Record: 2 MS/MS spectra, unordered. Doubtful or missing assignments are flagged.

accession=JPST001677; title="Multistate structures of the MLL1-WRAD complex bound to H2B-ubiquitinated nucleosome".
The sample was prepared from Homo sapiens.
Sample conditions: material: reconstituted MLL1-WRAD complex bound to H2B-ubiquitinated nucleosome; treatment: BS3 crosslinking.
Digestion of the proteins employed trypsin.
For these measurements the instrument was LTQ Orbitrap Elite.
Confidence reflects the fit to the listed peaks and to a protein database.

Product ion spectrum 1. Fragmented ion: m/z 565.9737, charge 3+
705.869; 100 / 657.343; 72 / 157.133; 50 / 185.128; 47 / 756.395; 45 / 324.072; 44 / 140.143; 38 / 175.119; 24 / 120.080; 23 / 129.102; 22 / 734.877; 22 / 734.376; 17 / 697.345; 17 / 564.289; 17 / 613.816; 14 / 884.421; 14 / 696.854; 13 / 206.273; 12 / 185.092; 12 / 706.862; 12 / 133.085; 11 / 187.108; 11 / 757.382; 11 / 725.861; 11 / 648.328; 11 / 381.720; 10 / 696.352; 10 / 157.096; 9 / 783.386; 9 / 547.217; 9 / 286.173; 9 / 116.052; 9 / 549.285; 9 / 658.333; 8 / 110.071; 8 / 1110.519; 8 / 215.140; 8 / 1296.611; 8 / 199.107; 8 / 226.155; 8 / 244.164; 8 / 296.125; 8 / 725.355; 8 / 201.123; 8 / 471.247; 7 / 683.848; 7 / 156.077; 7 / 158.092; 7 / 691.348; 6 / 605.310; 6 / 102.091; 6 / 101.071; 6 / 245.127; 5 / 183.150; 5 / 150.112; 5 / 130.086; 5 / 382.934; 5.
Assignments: 175.119 y1 | 783.386 y7 | 564.289 y10^2 | 613.816 y11^2 | 657.343 y12^2 | 705.869 y13^2 | 756.395 y14^2 | 185.128 b2 | 286.173 b3 | 158.092 y1-17 | 245.127 y2-17 | 605.310 y11-17^2 | 648.328 y12-18^2 | 696.854 y13-18^2 | 697.345 y13-17^2 | 157.133 a2 | 157.096 int PS-28 | 185.092 int PS | 187.108 int SV | 199.107 int TP | 215.140 int IT | 120.080 Imm-F
Peptide call: AITPSVSRTSFTSVSR (90%)
Protein match: Keratin, type II cytoskeletal 5 (KRT5, P13647); Species: Homo sapiens; Residues the ladder does not order: A1-I2, S7-T9, S10-S15

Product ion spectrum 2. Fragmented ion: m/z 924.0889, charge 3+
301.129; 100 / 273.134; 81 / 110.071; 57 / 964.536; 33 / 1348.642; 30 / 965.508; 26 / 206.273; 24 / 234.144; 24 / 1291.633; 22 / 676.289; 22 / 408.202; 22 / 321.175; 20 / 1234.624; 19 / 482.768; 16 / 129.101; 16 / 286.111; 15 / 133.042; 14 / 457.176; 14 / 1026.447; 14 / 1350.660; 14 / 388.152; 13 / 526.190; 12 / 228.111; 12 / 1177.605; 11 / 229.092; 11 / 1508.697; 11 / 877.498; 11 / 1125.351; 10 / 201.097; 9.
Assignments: 234.144 y2 | 321.175 y3 | 408.202 y4 | 877.498 y8 | 964.536 y9 | 482.768 y9^2 | 301.129 b2 | 388.152 b3 | 129.101 y1-18 | 457.176 b4-18 | 229.092 b4-18^2 | 273.134 a2 | 110.071 Imm-H | 133.042 Imm-C(cam)
Peptide call: HYSSSRSGGGGGGGGC[Carbamidomethyl]GGGGGVSSLRISSSK with an M+1 precursor (60%); or something unlisted (40%)